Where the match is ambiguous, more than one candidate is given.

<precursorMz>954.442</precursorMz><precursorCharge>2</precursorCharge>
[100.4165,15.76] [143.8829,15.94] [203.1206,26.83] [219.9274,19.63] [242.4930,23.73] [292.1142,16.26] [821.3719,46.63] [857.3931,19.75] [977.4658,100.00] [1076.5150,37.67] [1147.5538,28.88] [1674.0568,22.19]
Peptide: MVGENTEAVGVGAGSGSSGNK (0.60)
Ions assigned: 203.1206 -> a2, 821.3719 -> y10, 977.4658 -> y12, 1076.5150 -> y13, 1147.5538 -> y14

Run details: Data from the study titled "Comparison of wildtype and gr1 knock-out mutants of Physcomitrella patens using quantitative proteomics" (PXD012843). The material is from Physcomitrium patens. Recorded for this sample: material: protonema; treatment: high light; time: 1 h; mixed genotypes: wild type background (plastid roGFP2 sensor line) and gr1 knockout. Protease used: trypsin. These are HCD spectra acquired on Q Exactive.